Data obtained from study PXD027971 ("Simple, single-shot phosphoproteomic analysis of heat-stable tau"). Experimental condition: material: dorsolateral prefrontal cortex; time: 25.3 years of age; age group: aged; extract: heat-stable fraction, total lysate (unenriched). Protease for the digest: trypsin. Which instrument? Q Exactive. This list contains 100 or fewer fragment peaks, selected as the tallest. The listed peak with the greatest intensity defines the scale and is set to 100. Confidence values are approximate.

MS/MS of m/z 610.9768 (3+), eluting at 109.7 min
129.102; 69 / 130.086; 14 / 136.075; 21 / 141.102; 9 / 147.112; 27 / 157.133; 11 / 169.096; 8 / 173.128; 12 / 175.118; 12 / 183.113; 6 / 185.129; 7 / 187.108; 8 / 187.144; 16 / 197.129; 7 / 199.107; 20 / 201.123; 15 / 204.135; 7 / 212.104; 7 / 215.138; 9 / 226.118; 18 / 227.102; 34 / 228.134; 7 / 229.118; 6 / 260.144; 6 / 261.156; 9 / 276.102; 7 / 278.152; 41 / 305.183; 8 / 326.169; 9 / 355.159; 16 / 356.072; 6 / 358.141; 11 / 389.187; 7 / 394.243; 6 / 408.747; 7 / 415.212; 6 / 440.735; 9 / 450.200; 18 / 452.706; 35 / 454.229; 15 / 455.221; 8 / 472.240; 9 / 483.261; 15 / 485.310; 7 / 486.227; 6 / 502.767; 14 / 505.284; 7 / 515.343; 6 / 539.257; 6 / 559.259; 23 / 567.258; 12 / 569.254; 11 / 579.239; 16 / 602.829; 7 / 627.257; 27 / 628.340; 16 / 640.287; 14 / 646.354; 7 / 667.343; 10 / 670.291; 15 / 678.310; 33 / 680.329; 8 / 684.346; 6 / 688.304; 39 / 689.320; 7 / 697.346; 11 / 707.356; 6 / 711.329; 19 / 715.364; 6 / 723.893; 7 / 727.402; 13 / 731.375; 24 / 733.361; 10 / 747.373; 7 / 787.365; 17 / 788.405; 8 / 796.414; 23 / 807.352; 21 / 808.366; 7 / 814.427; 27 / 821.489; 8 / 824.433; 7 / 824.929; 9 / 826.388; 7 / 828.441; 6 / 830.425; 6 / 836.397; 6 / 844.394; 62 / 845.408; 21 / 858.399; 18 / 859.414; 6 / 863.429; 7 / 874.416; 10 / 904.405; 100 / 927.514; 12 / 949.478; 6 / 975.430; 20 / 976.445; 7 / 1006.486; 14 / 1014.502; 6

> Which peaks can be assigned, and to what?
147.112 y1, 278.152 y2, 450.200 y4, 579.239 y5, 678.310 y6, 807.352 y7, 904.405 y8, 452.706 y8^2+, 859.414 y16^2+, 727.402 b7, 814.427 b8, 927.514 b9, 129.102 y1-H2O, 130.086 y1-NH3, 260.144 y2-H2O, 141.102 b3-H2O^2+, 199.107 b4-NH3^2+, 796.414 b8-H2O, 326.169 internal PEV, 627.257 internal PEVEGD

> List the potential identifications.
LKGDVDVSLPEVEGDMK
Confidence: 99%
Likely co-fragmented peptide: APQEVDAFMGVESGHMK/3 at m/z 611.61, with 169.096 b2, 415.212 y3, 640.287 b6, 688.304 y6, 711.329 b7, 844.394 y8, 858.399 b8, 975.430 y9